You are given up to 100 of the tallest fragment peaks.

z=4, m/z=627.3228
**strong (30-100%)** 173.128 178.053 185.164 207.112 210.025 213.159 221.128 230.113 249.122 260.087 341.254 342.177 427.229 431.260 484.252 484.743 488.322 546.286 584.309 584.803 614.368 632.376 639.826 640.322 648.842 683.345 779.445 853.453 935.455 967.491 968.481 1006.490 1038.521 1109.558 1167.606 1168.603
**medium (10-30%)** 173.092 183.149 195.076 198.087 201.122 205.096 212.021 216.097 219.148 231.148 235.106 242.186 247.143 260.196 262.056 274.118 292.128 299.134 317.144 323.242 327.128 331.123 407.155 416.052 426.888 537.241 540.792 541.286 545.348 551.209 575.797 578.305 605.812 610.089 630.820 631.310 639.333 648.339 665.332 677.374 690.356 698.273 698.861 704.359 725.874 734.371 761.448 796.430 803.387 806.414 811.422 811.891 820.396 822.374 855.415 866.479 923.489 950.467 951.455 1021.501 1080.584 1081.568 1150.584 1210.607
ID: KLVFGSFSGDATQSLNGLHN(deam)GNLK via the M+1 peak, probable
Molecular formula: C110H173N31O36
Theoretical neutral mass: 2504.2660 Da
Intensity explained: 68%
What each peak is:
ion	m/z
b10	1038.521
b6	632.376
y12-17(2+) isotope	640.322
y5	546.286
y12-17(2+)	639.826
y6	683.345
b7	779.445
internal LV-28	185.164
y11(2+)	584.309
y4	431.260
internal SL-28	173.128
y8	853.453
b3	341.254
y9	967.491
internal TQ	230.113
b4	488.322
y11 isotope	1168.603
b11	1109.558
internal SGD	260.087
y11	1167.606
y12(2+) isotope	648.842
b6-18	614.368
internal LV	213.159
y8(2+)	427.229
y9(2+)	484.252
y6(2+)	342.177
internal SF-28	207.112
y12(2+)	648.339
y13(2+)	698.861
a11	1081.568
y2	260.196
internal FGS	292.128
b3-18	323.242
internal FGS-18	274.118
b2	242.186
y9-17	950.467
y12-18(2+)	639.333
y7	796.430
internal TQS-18	299.134
b5	545.348
b8	866.479
b9	923.489
y11-17(2+)	575.797
y10(2+)	540.792
internal SF	235.106
internal TQS	317.144
internal SL	201.122
internal QS-18	198.087
y11-17	1150.584
internal FG	205.096
y14-17(2+)	725.874
y10	1080.584
y14(2+)	734.371
internal QS	216.097
y16(2+)	820.396
internal FSGD	407.155
y13-17(2+)	690.356
internal AT	173.092
internal VF-28	219.148
b12	1210.607
b10-17	1021.501
internal SGDA	331.123
y16-17(2+)	811.891
b12(2+)	605.812
internal VF	247.143

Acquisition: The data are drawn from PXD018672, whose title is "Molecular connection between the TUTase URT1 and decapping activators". The sample was sourced from Arabidopsis thaliana. The sample was digested using trypsin.